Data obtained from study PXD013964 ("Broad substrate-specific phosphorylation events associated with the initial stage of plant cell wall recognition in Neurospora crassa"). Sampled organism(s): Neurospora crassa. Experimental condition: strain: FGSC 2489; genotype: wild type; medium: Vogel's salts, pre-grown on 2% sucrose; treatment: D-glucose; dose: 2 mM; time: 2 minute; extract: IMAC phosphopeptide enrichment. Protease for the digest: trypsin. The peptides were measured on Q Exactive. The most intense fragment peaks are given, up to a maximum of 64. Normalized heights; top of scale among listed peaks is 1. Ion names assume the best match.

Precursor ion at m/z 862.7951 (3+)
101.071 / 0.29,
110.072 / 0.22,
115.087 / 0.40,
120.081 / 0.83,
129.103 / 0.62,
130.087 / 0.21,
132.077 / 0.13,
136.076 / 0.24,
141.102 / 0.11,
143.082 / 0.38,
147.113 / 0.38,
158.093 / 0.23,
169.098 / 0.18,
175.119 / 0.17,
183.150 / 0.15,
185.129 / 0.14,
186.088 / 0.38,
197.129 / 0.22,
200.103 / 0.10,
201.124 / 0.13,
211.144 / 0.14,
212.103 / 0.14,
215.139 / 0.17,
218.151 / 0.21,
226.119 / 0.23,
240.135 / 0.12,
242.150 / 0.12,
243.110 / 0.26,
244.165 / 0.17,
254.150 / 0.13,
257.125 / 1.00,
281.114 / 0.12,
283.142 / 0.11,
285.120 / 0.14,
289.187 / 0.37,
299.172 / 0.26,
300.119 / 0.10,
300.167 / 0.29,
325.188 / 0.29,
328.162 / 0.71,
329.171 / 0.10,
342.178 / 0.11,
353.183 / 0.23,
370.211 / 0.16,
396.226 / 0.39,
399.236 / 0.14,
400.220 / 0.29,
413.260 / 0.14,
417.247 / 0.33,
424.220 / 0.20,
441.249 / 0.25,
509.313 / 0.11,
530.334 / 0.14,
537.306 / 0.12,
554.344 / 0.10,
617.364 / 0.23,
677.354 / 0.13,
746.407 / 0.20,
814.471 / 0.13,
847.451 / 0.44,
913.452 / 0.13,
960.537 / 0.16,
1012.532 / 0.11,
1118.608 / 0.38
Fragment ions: y_1 at 147.113, y_2 at 244.165, y_5 at 509.313, y_9^2 at 537.306, b_2 at 169.098, y_1-H2O at 129.103, y_1-NH3 at 130.087, y_11-H3PO4^2 at 617.364, a_2 at 141.102, imm(Q) at 101.071
Peptide call: APEPVAAPVVQPVEEKVRT(ph)APPPK, tentative, 60%
Neutral mass: 2585.363 Da